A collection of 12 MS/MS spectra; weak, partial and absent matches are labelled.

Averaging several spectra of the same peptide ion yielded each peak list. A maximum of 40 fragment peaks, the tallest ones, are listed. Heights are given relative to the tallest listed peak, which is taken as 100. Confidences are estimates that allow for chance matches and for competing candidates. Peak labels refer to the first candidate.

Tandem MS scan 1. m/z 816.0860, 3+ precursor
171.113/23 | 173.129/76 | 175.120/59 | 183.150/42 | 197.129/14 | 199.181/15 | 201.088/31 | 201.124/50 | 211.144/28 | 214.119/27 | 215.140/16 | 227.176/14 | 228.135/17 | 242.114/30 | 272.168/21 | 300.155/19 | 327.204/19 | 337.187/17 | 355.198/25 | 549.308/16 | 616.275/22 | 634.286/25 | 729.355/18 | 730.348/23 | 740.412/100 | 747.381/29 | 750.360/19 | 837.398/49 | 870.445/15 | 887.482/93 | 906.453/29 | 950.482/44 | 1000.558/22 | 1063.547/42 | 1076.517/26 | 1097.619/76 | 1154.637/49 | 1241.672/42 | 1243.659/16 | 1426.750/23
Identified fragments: y1 (175.120); y6 (740.412); y7 (887.482); y8 (1000.558); y9 (1097.619); y9 2+ (549.308); y10 (1154.637); y11 (1241.672); y14 (1426.750); b6 (634.286); b7 (747.381); y7-NH3 (870.445); b6-H2O (616.275); b7-H2O (729.355); b7-NH3 (730.348); int(LS-CO) (173.129); int(PL-CO) (183.150); int(TL-H2O) (197.129); int(LL-CO) (199.181); int(LS) (201.124); int(PL) (211.144); int(VGG) (214.119); int(TL) (215.140); int(LL) (227.176); int(SGP) (242.114); int(SGPL) (355.198)
First choice: NTGM(ox)TLLSSVGGASGPLFGTFFIR
Match confidence: very likely
Could also be: nothing close

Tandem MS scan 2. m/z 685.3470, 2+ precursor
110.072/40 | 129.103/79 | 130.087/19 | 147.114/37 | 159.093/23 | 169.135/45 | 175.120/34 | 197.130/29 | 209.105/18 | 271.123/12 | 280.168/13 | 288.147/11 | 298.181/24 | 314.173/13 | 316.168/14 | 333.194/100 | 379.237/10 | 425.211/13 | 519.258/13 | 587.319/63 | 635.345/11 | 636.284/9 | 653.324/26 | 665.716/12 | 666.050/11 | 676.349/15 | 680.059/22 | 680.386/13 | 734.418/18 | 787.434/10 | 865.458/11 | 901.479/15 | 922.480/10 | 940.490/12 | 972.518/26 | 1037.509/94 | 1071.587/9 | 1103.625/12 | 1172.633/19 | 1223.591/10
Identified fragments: y1 (147.114); y2 (333.194); y5 (636.284); b3 (425.211); b5 (635.345); b6 (734.418); b7 (865.458); b8 (922.480); b9 (1037.509); b9 2+ (519.258); b10 (1223.591); y1-H2O (129.103); y1-NH3 (130.087); y2-NH3 (316.168); b2-NH3 (271.123); precursor-H2O 2+ (676.349); immonium H (110.072); immonium W (159.093)
First choice: MRHPLVMGN(deam)WK
Match confidence: near certain
Could also be: nothing close

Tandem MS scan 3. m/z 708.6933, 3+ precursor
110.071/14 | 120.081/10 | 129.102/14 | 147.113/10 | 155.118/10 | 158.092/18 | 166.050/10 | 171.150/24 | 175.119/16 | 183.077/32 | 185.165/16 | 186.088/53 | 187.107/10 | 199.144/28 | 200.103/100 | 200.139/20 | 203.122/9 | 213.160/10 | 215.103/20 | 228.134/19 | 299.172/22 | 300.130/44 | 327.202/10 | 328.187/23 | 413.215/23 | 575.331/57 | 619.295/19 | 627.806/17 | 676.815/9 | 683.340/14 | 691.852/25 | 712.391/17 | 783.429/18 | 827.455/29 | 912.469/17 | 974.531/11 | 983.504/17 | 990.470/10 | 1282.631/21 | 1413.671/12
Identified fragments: y1 (175.119); y5 (575.331); y6 (712.391); y7 (783.429); y8 (912.469); y9 (983.504); b2 (186.088); b3 (300.130); b4 (413.215); a2 (158.092); int(ANL) (299.172); int(NLV) (327.202); immonium H (110.071); immonium F (120.081)
First choice: NANLVVVMGGN(deam)AAEAHPVGFR
Match confidence: likely
Could also be: NAN(deam)LVVVMGGNAAEAHPVGFR, long shot
Too few site-determining ions to place the modification firmly.

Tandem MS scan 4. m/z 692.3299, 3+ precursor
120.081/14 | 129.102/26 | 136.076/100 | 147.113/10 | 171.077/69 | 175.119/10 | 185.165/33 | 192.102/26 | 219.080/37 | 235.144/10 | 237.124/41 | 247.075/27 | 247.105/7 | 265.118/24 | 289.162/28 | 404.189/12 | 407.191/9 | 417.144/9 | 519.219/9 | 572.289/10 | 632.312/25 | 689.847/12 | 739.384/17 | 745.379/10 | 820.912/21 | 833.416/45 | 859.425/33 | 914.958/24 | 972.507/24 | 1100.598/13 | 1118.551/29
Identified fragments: y1 (175.119); y2 (289.162); y3 (404.189); y4 (519.219); y6 (745.379); y7 (859.425); y8 (972.507); y9 (1100.598); y11 2+ (689.847); y12 2+ (739.384); y13 2+ (820.912); y15 2+ (914.958); b2 (247.075); b4-H2O (417.144); a2 (219.080); int(TY-CO) (237.124); int(TY-H2O) (247.105); int(TY) (265.118); int(DYK) (407.191); immonium Y (136.076)
First choice: N(deam)MSTYVDYKINLLDDNR
Match confidence: near certain
Could also be: nothing close

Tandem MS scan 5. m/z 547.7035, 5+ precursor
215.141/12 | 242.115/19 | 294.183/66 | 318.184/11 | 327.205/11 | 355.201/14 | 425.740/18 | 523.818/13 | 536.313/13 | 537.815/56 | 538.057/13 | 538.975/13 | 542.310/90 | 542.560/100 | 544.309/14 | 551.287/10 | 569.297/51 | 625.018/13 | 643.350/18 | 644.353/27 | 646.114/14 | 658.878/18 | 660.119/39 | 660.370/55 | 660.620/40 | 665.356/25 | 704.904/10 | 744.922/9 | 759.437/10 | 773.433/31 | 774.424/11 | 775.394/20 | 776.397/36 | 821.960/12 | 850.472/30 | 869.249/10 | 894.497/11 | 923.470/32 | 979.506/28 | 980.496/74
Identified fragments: y2 (294.183); y4 (536.313); y5 (665.356); y7 (850.472); y7 2+ (425.740); b3 (242.115); b4 (355.201); b6 (569.297); b15 2+ (821.960); b6-H2O (551.287); b14-NH3 2+ (744.922); a4 (327.205)
First choice: PGSLVDVRPVRDTLHLEGKELEFK
Match confidence: very likely
Could also be: nothing close

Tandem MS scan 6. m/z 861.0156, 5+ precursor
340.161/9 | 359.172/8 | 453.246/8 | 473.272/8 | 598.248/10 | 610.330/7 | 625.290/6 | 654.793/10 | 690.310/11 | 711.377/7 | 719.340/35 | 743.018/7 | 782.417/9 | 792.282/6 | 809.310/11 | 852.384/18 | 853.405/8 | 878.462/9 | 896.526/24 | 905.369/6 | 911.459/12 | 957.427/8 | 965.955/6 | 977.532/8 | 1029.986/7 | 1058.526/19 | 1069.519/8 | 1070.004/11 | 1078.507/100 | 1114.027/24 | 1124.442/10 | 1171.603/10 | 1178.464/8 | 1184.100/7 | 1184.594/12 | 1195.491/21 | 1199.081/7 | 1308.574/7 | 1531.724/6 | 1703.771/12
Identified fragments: y5 (473.272); y6 (610.330); y7 (711.377); y8 (782.417); y9 (911.459); y10 (1058.526); y11 (1171.603); y14 (1531.724); y16 (1703.771); y16 2+ (852.384); y18 2+ (965.955); y20 2+ (1029.986); y21 2+ (1078.507); y21 3+ (719.340); y22 2+ (1114.027); y22 3+ (743.018); y24 2+ (1199.081); b3 (359.172); b7 (809.310); b10 (1124.442); b11 (1195.491); b12 (1308.574); y18-NH3 2+ (957.427); y21-NH3 2+ (1070.004); b7-NH3 (792.282); b8-NH3 (905.369); b11-NH3 (1178.464); int(PGAN) (340.161); int(PGANI) (453.246)
First choice: MNLN(deam)GDYISDALAAQVGGIGIAPGANIGDEC(cam)ALFEATHGTAPK
Match confidence: very likely
Could also be: nothing close

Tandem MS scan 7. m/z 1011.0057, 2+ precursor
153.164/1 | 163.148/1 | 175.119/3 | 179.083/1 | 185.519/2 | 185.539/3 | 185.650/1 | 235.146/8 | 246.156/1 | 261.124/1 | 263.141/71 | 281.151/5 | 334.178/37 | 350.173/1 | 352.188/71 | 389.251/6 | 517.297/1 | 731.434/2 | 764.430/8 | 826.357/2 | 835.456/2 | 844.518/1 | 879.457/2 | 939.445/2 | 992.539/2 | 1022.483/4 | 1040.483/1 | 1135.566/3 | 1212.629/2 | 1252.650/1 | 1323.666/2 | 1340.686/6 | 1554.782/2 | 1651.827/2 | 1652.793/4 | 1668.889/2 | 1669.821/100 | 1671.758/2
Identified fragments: y1 (175.119); y2 (246.156); y14-H2O 2+ (764.430); y17-NH3 2+ (879.457)
First choice: N(deam)MATGASTC(cam)ELAILLIDAR
Match confidence: toss-up
Could also be: EDNALLNELFSLMARER, long shot
More than one peptide fits the precursor and some of the fragments.

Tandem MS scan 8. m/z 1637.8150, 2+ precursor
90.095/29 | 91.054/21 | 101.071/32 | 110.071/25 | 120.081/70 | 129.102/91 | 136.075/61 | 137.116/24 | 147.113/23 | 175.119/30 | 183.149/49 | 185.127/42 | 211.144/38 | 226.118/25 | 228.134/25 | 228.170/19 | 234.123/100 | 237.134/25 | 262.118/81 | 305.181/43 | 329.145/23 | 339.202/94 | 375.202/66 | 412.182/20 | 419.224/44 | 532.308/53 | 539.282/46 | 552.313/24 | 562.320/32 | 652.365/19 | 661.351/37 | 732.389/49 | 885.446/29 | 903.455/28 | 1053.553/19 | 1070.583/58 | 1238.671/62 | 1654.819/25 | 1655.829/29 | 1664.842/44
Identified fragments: y1 (147.113); y3 (305.181); y4 (419.224); y5 (532.308); y6 (661.351); y7 (732.389); y10 (1070.583); y12 (1238.671); b2 (262.118); b3 (375.202); b8 (903.455); y1-H2O (129.102); y10-NH3 (1053.553); b8-H2O (885.446); a2 (234.123); int(PL-CO) (183.149); int(PL) (211.144); int(LN) (228.134); int(KV) (228.170); int(QAE) (329.145); int(PLQ) (339.202); int(PLQAE) (539.282); int(PLQAEL) (652.365); immonium Q (101.071); immonium F (120.081); immonium Y (136.075)
First choice: NFIEGDKVNQGDSLYQIDPAPLQAELNSAK
Match confidence: very likely
Could also be: nothing close

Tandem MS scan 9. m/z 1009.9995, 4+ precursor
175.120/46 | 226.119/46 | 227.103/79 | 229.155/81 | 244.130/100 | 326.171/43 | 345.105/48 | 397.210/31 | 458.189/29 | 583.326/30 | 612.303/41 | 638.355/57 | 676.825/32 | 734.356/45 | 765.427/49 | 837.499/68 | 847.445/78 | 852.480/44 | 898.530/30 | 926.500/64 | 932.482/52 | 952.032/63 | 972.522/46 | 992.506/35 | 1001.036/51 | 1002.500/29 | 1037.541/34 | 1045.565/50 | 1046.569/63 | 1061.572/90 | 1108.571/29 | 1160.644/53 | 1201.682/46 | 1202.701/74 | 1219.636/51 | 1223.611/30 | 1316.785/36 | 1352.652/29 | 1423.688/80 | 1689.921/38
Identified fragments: y6 (734.356); y7 (847.445); y9 (1061.572); y10 (1160.644); b10 (1037.541); b11 (1108.571); b12 (1223.611); b12 2+ (612.303); b13 (1352.652); b13 2+ (676.825); b14 (1423.688); b20-H2O 2+ (1002.500); int(PEV) (326.171); int(APEV) (397.210)
First choice: PAARPQETSVADEAPEVTATVISYDN(deam)YVTILDEETLK
Match confidence: very likely
Could also be: nothing close

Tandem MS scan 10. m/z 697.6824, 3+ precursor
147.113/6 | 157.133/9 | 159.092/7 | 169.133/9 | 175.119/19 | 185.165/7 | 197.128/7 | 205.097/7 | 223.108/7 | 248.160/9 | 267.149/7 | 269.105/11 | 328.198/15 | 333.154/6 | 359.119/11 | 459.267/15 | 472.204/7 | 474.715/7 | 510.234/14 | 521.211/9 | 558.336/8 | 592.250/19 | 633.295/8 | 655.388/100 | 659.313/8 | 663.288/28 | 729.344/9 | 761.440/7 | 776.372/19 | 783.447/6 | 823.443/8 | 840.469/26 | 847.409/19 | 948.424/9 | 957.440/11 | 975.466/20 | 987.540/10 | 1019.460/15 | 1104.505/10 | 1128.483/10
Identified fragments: y1 (175.119); y4 (459.267); y5 (558.336); y6 (655.388); y6 2+ (328.198); y7 (783.447); y8 (840.469); y9 (987.540); b3 (359.119); b4 (472.204); b6 (729.344); b8 (957.440); b9 (1104.505); y8-NH3 (823.443); int(PV-CO) (169.133); int(PV) (197.128); int(FG) (205.097); int(FGQ) (333.154)
First choice: N(deam)DQLKEPMFFGQPVNVAR
Match confidence: near certain
Could also be: nothing close

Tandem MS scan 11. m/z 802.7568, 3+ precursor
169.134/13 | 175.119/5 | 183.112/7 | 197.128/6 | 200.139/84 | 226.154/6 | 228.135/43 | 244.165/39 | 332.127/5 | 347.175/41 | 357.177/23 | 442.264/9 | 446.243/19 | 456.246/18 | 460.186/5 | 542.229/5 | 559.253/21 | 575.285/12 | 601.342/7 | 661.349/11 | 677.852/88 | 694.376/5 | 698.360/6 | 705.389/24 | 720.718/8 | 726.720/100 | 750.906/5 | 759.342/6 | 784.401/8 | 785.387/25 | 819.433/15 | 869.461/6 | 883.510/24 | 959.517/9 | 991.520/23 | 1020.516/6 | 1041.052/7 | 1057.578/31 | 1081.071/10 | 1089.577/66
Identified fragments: y1 (175.119); y6 (601.342); y9 (883.510); y9 2+ (442.264); y14 2+ (750.906); y15 2+ (819.433); y19 2+ (991.520); y20 2+ (1041.052); y20 3+ (694.376); y21 2+ (1089.577); y21 3+ (726.720); b10 (1020.516); b21 2+ (1081.071); y19-CH4SO 2+ (959.517); y21-CH4SO 2+ (1057.578)
First choice: N(deam)IPVGSTVHNVEM(ox)KPGKGGQLAR
Match confidence: very likely
Could also be: nothing close

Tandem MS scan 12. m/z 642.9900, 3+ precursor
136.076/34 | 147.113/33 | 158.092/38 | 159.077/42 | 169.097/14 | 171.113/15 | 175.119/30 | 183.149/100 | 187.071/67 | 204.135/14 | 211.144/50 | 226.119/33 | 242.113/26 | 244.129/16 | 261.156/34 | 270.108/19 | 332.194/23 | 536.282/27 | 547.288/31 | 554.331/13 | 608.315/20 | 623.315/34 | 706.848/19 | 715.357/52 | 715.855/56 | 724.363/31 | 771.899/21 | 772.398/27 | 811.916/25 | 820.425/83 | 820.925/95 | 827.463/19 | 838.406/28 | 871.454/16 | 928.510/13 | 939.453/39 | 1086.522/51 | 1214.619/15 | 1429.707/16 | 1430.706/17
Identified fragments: y1 (147.113); y2 (261.156); y3 (332.194); y5 (536.282); y6 (623.315); y7 (724.363); y8 (838.406); y9 (939.453); y10 (1086.522); y11 (1214.619); y13 (1429.707); y13 2+ (715.357); y14 2+ (771.899); y15 2+ (820.425); y15 3+ (547.288); b2 (187.071); y2-NH3 (244.129); y13-NH3 2+ (706.848); y15-NH3 2+ (811.916); b3-H2O (270.108); b14-H2O 2+ (715.855); a2 (159.077); int(PI-CO) (183.149); int(PI) (211.144); int(PITNK) (554.331); y14 2+ 13C (772.398); y15 2+ 13C (820.925); y13 13C (1430.706)
First choice: N(deam)ATPITNKFTNTSGFANK
Match confidence: near certain
Could also be: nothing close

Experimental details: The biological source of the sample is Escherichia coli. The spectra were recorded with HCD fragmentation.